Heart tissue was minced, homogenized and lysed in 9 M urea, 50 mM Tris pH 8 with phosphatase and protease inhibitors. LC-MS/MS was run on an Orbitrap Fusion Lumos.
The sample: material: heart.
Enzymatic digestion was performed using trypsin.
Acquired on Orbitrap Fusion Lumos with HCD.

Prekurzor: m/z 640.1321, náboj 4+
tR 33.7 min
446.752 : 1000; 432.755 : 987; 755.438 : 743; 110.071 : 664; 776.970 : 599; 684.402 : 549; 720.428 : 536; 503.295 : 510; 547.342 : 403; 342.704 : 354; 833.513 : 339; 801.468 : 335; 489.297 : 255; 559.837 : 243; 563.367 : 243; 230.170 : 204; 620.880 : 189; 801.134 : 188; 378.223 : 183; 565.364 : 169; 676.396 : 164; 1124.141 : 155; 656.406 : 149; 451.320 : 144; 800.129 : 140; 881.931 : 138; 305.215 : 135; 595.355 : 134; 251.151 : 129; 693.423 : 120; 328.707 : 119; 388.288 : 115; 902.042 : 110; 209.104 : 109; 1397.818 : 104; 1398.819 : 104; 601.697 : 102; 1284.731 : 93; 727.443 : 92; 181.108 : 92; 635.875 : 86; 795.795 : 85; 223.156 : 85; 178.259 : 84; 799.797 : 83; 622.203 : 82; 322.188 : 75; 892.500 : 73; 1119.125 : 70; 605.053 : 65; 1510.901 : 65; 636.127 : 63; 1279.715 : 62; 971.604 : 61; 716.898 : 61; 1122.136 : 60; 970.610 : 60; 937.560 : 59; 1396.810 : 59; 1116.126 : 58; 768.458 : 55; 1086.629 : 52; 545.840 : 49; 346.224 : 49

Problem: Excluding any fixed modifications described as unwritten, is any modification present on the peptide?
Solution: Yes (a TMTpro tag on the N-terminus, a TMTpro tag on K11 and a TMTpro tag on K14).

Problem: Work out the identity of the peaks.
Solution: 110.071 = Imm-H, 181.108 = internal HA-CO, 209.104 = internal HA, 223.156 = internal LH-CO, 251.151 = internal LH, 305.215 = tag ion, 322.188 = internal LHA, 342.704 = b3 2+, 378.223 = b4 2+, 446.752 = b5 2+, 451.320 = y1, 503.295 = b6 2+, 547.342 = b2, 559.837 = b7 2+, 563.367 = y4 2+, 565.364 = y2, 595.355 = b8 2+, 601.697 = y10 3+, 620.880 = y5 2+, 635.875 = prec-NH3 4+, 636.127 = prec-NH3 4+ iso1, 656.406 = a3, 676.396 = y3-NH3, 684.402 = b3, 693.423 = y3, 716.898 = b10 2+, 720.428 = y7 2+, 727.443 = a4, 755.438 = b4, 768.458 = y8-NH3 2+, 776.970 = y8 2+, 833.513 = y9 2+, 892.500 = b5, 902.042 = y10 2+, 937.560 = y11 2+

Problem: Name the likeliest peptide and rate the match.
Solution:
- [TMTpro]-ELHAHLLAQDK[TMTpro]QNK[TMTpro] (confidence 99%)

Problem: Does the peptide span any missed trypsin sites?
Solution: 1 missed: after K11.

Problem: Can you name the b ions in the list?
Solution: b2, b3, b4, b5, b6, b7, b8 and b10.